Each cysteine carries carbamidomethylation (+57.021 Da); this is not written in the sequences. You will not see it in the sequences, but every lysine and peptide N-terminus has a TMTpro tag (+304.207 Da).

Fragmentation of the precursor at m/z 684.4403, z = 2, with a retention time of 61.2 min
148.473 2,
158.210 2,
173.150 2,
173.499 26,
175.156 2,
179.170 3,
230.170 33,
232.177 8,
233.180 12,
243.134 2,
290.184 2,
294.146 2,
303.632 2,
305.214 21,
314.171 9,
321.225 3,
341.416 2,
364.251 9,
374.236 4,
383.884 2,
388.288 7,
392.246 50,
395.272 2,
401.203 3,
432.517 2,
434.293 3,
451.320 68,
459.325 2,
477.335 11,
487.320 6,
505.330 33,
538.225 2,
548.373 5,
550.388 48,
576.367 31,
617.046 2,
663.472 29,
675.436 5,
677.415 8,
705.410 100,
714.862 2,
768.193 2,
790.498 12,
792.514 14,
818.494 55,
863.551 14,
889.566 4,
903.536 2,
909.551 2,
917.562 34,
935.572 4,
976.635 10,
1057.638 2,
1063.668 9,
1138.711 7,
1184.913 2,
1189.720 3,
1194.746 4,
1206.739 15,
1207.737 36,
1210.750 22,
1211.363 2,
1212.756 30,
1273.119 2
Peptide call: SLAEIVK
Confidence: 99%
Modified residues: only the fixed ones
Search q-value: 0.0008
Fragment assignments:
148.473 2 <none>,
158.210 2 <none>,
173.150 2 <none>,
173.499 26 <none>,
175.156 2 <none>,
179.170 3 <none>,
230.170 33 <none>,
232.177 8 <none>,
233.180 12 <none>,
243.134 2 <int(EI)>,
290.184 2 <none>,
294.146 2 <none>,
303.632 2 <none>,
305.214 21 <whole tag>,
314.171 9 <int(LAE)>,
321.225 3 <none>,
341.416 2 <none>,
364.251 9 <a1>,
374.236 4 <none>,
383.884 2 <none>,
388.288 7 <none>,
392.246 50 <b1>,
395.272 2 <none>,
401.203 3 <none>,
432.517 2 <none>,
434.293 3 <y1-NH3>,
451.320 68 <y1>,
459.325 2 <none>,
477.335 11 <a2>,
487.320 6 <b2-H2O>,
505.330 33 <b2>,
538.225 2 <none>,
548.373 5 <a3>,
550.388 48 <y2>,
576.367 31 <b3>,
617.046 2 <none>,
663.472 29 <y3>,
675.436 5 <prec-H2O(2+)>,
677.415 8 <a4>,
705.410 100 <b4>,
714.862 2 <none>,
768.193 2 <none>,
790.498 12 <a5>,
792.514 14 <y4>,
818.494 55 <b5>,
863.551 14 <y5>,
889.566 4 <a6>,
903.536 2 <none>,
909.551 2 <none>,
917.562 34 <b6>,
935.572 4 <none>,
976.635 10 <y6>,
1057.638 2 <none>,
1063.668 9 <none>,
1138.711 7 <none>,
1184.913 2 <none>,
1189.720 3 <none>,
1194.746 4 <none>,
1206.739 15 <none>,
1207.737 36 <none>,
1210.750 22 <none>,
1211.363 2 <none>,
1212.756 30 <none>,
1273.119 2 <none>

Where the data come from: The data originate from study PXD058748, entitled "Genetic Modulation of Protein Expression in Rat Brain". Source species: Rattus norvegicus. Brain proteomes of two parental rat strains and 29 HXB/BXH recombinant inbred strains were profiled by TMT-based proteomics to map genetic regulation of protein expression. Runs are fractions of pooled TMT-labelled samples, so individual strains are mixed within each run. Conditions of this sample: material: whole brain. Digestion enzyme: trypsin. The instrument in this experiment was Orbitrap Fusion; ions were fragmented by HCD.